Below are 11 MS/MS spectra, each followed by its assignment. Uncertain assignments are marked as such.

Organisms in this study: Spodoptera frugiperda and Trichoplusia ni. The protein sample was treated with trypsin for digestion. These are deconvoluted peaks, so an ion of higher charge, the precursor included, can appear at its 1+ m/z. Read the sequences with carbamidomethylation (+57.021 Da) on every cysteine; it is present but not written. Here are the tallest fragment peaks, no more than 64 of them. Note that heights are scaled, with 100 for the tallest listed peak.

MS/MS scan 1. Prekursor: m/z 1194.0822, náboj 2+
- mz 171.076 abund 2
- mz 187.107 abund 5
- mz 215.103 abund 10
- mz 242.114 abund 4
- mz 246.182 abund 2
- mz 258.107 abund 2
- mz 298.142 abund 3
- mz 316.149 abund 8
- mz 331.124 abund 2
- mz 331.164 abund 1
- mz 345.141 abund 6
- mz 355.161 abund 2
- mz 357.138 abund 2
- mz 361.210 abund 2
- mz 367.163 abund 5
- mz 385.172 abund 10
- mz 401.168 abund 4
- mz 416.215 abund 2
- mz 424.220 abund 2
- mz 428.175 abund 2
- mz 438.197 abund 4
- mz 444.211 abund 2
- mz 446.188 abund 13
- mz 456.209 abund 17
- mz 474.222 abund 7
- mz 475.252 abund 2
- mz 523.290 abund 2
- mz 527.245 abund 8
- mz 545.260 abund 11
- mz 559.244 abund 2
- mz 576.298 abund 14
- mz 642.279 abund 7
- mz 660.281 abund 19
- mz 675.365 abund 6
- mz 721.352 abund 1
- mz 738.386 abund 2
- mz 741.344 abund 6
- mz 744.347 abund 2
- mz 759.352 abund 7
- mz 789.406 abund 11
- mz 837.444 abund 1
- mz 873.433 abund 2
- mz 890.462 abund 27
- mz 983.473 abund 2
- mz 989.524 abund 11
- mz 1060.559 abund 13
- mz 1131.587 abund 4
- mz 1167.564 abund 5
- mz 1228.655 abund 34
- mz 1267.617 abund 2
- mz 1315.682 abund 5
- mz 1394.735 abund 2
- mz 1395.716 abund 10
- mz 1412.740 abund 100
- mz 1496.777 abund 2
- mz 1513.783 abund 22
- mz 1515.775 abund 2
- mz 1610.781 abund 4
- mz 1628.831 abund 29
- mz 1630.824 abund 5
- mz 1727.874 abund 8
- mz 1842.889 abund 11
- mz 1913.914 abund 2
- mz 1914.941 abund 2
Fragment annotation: 246.182 -> y2 +VK, 361.210 -> y3 +D, 475.252 -> y4 +N, 576.298 -> y5 +T, 675.365 -> y6 +V, 789.406 -> y7 +N, 890.462 -> y8 +T, 989.524 -> y9 +V, 1060.559 -> y10 +A, 1131.587 -> y11 +A, 1228.655 -> y12 +P, 1315.682 -> y13 +S, 1412.740 -> y14 +P, 1513.783 -> y15 +T, 1628.831 -> y16 +D, 1727.874 -> y17 +V, 1842.889 -> y18 +D, 1913.914 -> y19 +A, 215.103 -> b2 +DV, 316.149 -> b3 +T, 474.222 -> b5 +SA, 545.260 -> b6 +A, 660.281 -> b7 +D, 759.352 -> b8 +V, 873.433 -> y8-NH3, 1394.735 -> y14-H2O, 1395.716 -> y14-NH3, 1496.777 -> y15-NH3, 1610.781 -> y16-H2O, 298.142 -> b3-H2O, 385.172 -> b4-H2O, 456.209 -> b5-H2O, 527.245 -> b6-H2O, 642.279 -> b7-H2O, 741.344 -> b8-H2O, 187.107 -> a2, 258.107 -> internal AAD, 331.124 -> internal TND, 345.141 -> internal SAAD, 401.168 -> internal ADVD, 416.215 -> internal TNVT, 424.220 -> internal PSPAA, 523.290 -> internal PSPAAV
Likeliest peptide: DVTSAADVDTPSPAAVTNVTNDVK
Certainty: secure

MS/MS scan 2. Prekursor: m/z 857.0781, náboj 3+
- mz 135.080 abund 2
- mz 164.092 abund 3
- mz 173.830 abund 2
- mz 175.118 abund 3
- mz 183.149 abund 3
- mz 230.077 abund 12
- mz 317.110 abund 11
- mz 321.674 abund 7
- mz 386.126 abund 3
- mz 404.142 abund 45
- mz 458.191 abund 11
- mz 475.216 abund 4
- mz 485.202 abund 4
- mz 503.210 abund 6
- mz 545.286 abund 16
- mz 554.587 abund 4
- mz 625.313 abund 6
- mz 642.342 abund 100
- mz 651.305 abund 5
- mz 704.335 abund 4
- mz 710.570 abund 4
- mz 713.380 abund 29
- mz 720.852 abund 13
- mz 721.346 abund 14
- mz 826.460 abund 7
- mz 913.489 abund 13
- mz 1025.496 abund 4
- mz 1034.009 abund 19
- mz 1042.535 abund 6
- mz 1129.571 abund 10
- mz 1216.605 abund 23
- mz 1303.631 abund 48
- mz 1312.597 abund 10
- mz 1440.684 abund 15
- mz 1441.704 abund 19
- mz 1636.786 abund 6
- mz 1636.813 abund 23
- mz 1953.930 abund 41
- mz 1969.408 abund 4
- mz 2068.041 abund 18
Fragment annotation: 175.118 -> y1 +R, 545.286 -> y5, 642.342 -> y6 +P, 321.674 -> y6++, 713.380 -> y7 +A, 826.460 -> y8 +L, 913.489 -> y9 +S, 1042.535 -> y10 +E, 1129.571 -> y11 +S, 1216.605 -> y12 +S, 1303.631 -> y13 +S, 720.852 -> y14++ +H, 1636.813 -> y16 +PV, 1953.930 -> y19 +STE, 1034.009 -> y20++ +I, 404.142 -> b4, 503.210 -> b5 +V, 1440.684 -> b14, 625.313 -> y6-NH3, 1025.496 -> y10-NH3, 386.126 -> b4-H2O, 485.202 -> b5-H2O, 475.216 -> a5, 230.077 -> internal ND, 317.110 -> internal SND
Likeliest peptide: SSNDVISTEPVHSSSESLAPPAMAR
Certainty: secure

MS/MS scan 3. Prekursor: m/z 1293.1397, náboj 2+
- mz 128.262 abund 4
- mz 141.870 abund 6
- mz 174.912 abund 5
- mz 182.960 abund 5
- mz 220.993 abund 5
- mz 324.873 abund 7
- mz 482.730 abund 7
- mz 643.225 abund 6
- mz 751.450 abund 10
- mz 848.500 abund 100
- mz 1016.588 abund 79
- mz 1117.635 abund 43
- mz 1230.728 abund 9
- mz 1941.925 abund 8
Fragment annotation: 751.450 -> y7, 848.500 -> y8 +P, 1016.588 -> y10 +PA, 1117.635 -> y11 +T, 1230.728 -> y12 +L
Likeliest peptide: LSSAATNSSEDEYLTPAPPPLPTAR
Certainty: uncertain

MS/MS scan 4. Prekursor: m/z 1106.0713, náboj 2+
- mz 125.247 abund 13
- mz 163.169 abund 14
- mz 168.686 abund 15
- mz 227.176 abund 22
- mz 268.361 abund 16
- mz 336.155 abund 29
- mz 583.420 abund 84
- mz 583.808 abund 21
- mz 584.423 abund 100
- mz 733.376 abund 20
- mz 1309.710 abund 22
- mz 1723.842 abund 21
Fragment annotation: 1309.710 -> y12, 1723.842 -> y16, 227.176 -> b2 +LL
Likeliest peptide: LLFNPGEMNFTEISGTTIVK
Certainty: uncertain

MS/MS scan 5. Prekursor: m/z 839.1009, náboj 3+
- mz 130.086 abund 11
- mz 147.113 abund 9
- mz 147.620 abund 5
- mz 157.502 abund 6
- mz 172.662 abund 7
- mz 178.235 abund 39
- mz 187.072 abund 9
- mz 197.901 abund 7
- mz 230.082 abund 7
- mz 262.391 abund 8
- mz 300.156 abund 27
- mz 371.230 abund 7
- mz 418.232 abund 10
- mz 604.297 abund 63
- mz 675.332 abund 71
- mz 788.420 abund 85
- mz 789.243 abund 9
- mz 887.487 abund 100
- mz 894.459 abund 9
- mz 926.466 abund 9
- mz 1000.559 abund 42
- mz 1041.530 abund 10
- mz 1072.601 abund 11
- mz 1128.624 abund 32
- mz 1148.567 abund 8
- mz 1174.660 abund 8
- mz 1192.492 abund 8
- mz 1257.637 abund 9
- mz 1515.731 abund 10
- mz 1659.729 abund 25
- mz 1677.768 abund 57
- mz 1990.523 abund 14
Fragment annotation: 147.113 -> y1 +K, 418.232 -> y4 +EAA, 604.297 -> y6 +GE, 675.332 -> y7 +A, 788.420 -> y8 +L, 887.487 -> y9 +V, 1000.559 -> y10 +I, 1128.624 -> y12 +GA, 187.072 -> b2 +EG, 300.156 -> b3 +I, 1515.731 -> b18, 130.086 -> y1-NH3, 926.466 -> b11-H2O, 371.230 -> internal GIVT
Likeliest peptide: EGIVTAGTASGISDGAGAIVLAGEEAAK
Certainty: uncertain
Runners-up: EGLVTAGTASGISDGAGAIVLAGEEAAK - outside chance
These differ only by I and L, which have the same mass.

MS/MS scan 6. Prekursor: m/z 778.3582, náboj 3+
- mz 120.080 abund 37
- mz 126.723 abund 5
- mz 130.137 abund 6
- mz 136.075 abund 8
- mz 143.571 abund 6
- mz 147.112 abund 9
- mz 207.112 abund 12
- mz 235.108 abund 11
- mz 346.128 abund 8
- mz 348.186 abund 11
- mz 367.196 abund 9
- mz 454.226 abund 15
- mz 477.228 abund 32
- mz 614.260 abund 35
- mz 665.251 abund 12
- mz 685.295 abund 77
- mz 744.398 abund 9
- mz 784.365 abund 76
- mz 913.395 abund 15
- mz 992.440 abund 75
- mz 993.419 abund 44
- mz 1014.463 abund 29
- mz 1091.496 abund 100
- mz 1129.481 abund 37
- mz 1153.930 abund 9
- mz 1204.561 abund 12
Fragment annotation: 147.112 -> y1 +K, 367.196 -> y3 +GY, 454.226 -> y4 +S, 614.260 -> y5 +C, 685.295 -> y6 +A, 784.365 -> y7 +V, 913.395 -> y8 +E, 1014.463 -> y9 +T, 1129.481 -> y10 +D, 235.108 -> b2 +FS, 477.228 -> b4 +EL, 992.440 -> b8, 1091.496 -> b9 +V, 1204.561 -> b10 +L, 207.112 -> a2, 120.080 -> immonium F, 136.075 -> immonium Y
Likeliest peptide: FSELERDDVLDTEVACSGYK
Certainty: secure

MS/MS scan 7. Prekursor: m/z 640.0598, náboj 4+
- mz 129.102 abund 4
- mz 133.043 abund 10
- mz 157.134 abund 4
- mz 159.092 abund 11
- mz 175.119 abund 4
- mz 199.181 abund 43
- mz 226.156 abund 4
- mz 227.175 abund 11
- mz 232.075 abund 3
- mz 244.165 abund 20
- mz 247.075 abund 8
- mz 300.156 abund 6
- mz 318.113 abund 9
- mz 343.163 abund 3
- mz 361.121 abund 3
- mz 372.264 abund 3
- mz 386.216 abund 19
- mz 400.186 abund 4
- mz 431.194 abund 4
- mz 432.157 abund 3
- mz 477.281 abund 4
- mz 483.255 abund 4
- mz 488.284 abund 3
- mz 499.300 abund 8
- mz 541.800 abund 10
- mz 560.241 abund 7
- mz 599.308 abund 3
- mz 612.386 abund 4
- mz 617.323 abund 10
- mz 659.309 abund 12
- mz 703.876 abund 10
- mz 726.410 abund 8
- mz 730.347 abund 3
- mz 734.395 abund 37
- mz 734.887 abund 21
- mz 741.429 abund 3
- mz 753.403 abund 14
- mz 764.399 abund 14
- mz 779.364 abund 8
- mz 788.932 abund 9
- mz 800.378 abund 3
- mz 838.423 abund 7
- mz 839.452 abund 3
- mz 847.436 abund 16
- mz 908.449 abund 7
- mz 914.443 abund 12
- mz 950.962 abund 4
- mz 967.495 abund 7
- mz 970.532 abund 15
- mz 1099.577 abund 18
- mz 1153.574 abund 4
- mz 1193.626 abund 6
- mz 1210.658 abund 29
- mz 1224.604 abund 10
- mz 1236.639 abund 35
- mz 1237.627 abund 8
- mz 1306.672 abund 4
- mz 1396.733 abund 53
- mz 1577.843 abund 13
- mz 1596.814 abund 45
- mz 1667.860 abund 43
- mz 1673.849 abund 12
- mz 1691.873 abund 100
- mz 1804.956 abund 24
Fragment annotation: 244.165 -> y2 +PK, 372.264 -> y3 +K, 726.410 -> y7, 477.281 -> y9++ +AR, 541.800 -> y10++ +E, 1210.658 -> y11 +Q, 1396.733 -> y12 +W, 734.395 -> y13++ +A, 1596.814 -> y14 +E, 1667.860 -> y15 +A, 914.443 -> y16++ +C, 247.075 -> b2 +MD, 318.113 -> b3 +A, 431.194 -> b4 +I, 560.241 -> b5 +E, 659.309 -> b6 +V, 730.347 -> b7 +A, 129.102 -> y1-H2O, 226.156 -> y2-H2O, 1193.626 -> y11-NH3, 300.156 -> internal DAI, 361.121 -> internal CAE, 432.157 -> internal ACAE, 483.255 -> internal PGAEK, 133.043 -> immonium C(cam), 159.092 -> immonium W
Likeliest peptide: MDAIEVACAEAWQEARPGAEKPK
Certainty: secure

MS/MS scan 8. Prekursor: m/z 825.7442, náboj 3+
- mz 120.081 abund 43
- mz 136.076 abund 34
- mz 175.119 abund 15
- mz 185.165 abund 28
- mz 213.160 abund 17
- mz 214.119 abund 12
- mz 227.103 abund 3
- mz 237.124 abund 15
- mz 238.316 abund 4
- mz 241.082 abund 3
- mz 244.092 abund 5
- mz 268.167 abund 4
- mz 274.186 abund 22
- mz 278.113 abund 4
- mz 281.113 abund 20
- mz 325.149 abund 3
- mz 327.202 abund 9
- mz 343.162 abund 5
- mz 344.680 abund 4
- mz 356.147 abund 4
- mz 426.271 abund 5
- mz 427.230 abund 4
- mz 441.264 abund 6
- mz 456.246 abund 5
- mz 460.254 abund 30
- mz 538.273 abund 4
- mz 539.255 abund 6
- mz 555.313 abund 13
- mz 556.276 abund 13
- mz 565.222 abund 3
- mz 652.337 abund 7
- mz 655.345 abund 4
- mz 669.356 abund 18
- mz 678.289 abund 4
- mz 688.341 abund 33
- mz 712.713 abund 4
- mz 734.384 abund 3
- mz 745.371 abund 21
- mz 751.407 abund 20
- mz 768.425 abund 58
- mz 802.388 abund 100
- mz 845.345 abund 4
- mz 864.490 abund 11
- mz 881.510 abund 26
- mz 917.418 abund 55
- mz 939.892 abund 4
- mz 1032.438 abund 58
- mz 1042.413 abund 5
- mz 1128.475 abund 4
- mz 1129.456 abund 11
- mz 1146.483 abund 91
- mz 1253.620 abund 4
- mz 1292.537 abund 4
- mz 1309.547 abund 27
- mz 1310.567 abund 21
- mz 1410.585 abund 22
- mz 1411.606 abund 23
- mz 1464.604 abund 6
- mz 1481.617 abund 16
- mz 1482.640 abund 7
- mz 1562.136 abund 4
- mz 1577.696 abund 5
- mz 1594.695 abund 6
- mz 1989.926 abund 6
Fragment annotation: 175.119 -> y1 +R, 274.186 -> y2 +V, 460.254 -> y4 +GE, 688.341 -> y6 +PM, 344.680 -> y6++, 745.371 -> y7 +G, 802.388 -> y8 +G, 917.418 -> y9 +D, 1032.438 -> y10 +D, 1146.483 -> y11 +N, 1309.547 -> y12 +Y, 1410.585 -> y13 +T, 1481.617 -> y14 +A, 1594.695 -> y15 +I, 213.160 -> b2 +IV, 456.246 -> b4 +EN, 555.313 -> b5 +V, 669.356 -> b6 +N, 768.425 -> b7 +V, 881.510 -> b8 +I, 1128.475 -> y11-H2O, 1129.456 -> y11-NH3, 1292.537 -> y12-NH3, 1464.604 -> y14-NH3, 1577.696 -> y15-NH3, 652.337 -> b6-NH3, 751.407 -> b7-NH3, 864.490 -> b8-NH3, 185.165 -> a2, 214.119 -> internal NV, 244.092 -> internal EN, 278.113 -> internal YN, 325.149 -> internal VEN-H2O, 327.202 -> internal NVI, 343.162 -> internal VEN, 426.271 -> internal VNVI, 427.230 -> internal NVNV, 136.076 -> immonium Y
Likeliest peptide: IVENVNVIIATYNDDGGPMGEVR
Certainty: secure

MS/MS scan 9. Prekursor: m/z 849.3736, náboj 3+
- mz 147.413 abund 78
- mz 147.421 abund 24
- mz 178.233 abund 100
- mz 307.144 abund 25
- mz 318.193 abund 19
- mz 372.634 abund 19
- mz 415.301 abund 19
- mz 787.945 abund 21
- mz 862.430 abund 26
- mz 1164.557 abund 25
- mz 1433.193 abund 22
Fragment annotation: 307.144 -> y2 +CK, 862.430 -> y7, 1164.557 -> y10 +SSQ
Likeliest peptide: TCSLTELSDNTCSSQLEAELCK
Certainty: uncertain

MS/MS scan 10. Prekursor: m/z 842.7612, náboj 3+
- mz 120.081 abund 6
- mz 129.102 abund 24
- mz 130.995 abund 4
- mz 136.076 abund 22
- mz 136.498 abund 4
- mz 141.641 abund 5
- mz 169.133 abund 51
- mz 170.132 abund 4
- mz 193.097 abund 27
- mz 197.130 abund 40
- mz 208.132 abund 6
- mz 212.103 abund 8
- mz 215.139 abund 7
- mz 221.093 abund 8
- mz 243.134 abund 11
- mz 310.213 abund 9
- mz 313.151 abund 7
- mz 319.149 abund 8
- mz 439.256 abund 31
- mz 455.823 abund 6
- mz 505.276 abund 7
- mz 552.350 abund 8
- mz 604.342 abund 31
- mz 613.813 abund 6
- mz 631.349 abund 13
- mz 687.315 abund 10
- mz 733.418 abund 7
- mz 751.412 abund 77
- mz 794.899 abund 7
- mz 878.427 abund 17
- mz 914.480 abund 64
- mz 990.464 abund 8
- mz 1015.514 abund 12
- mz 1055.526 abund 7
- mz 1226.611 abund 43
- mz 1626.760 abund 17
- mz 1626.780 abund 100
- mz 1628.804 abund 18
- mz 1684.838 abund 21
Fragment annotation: 505.276 -> y4, 604.342 -> y5 +V, 751.412 -> y6 +F, 914.480 -> y7 +Y, 1015.514 -> y8 +T, 1226.611 -> y10 +PN, 613.813 -> y10++, 1626.760 -> y14, 1055.526 -> y18++, 221.093 -> b2 +GY, 193.097 -> a2, 169.133 -> internal PV-CO, 197.130 -> internal PV, 212.103 -> internal PN, 215.139 -> internal LE-CO, 243.134 -> internal LE, 310.213 -> internal PVL, 313.151 -> internal PNT, 439.256 -> internal PVLE, 120.081 -> immonium F, 136.076 -> immonium Y
Likeliest peptide: GYPVLEIKPGDMPNTYFVTQTR
Certainty: probable

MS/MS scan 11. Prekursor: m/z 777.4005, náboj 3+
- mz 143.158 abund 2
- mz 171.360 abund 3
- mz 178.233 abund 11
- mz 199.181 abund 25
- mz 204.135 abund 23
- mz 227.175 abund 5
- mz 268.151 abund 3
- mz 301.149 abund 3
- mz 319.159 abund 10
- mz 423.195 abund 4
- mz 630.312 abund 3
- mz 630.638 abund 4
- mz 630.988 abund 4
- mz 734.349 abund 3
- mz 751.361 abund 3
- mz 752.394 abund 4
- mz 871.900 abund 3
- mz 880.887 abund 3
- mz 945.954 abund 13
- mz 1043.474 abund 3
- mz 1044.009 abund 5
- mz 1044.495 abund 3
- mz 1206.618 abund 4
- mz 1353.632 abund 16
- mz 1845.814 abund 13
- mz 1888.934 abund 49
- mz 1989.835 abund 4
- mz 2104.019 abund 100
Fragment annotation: 1353.632 -> y12, 1888.934 -> y17, 2104.019 -> y20 +GGT, 227.175 -> b2 +LL, 1206.618 -> b13, 1044.009 -> y20-NH3++, 630.312 -> b14-H2O++, 199.181 -> a2
Likeliest peptide: LLGGTPTSHIGGDAENRHQEIK
Certainty: uncertain